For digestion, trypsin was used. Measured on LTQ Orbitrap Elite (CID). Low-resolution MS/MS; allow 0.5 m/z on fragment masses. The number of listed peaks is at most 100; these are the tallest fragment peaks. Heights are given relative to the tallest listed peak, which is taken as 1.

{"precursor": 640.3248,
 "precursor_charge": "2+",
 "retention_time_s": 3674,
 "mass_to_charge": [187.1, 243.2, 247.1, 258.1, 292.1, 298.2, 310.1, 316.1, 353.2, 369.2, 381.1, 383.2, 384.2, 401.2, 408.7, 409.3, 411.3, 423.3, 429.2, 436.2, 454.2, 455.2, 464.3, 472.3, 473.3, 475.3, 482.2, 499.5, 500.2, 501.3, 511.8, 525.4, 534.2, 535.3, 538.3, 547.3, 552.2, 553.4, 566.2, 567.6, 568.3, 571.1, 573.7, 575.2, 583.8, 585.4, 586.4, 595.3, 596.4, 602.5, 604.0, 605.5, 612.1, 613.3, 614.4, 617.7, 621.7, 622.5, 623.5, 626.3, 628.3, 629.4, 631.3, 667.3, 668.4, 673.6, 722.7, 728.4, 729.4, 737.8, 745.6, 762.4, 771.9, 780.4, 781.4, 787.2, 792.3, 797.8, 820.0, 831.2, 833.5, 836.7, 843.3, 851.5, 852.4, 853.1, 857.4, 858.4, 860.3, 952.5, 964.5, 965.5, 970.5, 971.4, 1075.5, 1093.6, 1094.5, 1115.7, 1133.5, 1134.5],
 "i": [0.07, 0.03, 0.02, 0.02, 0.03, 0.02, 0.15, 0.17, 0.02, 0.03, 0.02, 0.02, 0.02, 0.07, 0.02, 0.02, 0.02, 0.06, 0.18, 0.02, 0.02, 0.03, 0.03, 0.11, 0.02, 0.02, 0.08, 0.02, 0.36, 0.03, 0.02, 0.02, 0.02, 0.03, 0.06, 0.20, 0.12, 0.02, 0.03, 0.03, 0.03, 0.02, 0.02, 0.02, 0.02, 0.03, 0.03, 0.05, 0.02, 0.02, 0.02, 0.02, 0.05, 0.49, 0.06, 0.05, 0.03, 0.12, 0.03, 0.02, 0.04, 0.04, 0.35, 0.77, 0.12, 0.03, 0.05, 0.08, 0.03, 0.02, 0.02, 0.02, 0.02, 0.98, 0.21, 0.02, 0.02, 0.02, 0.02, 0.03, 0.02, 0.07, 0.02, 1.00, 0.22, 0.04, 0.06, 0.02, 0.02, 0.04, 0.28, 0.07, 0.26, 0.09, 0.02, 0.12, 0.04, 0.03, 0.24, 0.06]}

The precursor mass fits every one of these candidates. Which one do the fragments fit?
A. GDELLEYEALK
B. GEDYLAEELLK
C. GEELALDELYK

Answer: C
Series b and y, matched ions: 4 for A, 8 for B and 19 for C.

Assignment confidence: 99%
Assignments: y2 = 310.1; y3 = 423.3; y4 = 552.2; y5 = 667.3; y6 = 780.4; y7 = 851.5; y8 = 964.5; y9 = 1093.6; y9++ = 547.3; b2 = 187.1; b3 = 316.1; b4 = 429.2; b5 = 500.2; b6 = 613.3; b7 = 728.4; b8 = 857.4; b9 = 970.5; b10 = 1133.5; y2-H2O = 292.1; y4-NH3 = 535.3; b4-H2O = 411.3; b5-H2O = 482.2; b6-H2O = 595.3; b9-H2O = 952.5; a4 = 401.2; a5 = 472.3; a6 = 585.4; p-H2O++ = 631.3; b5 isotope = 501.3; y4 isotope = 553.4; b6-H2O isotope = 596.4; b6 isotope = 614.4; y5 isotope = 668.4; b7 isotope = 729.4; y6 isotope = 781.4; y7 isotope = 852.4; b8 isotope = 858.4; y8 isotope = 965.5; b9 isotope = 971.4; y9 isotope = 1094.5; b10 isotope = 1134.5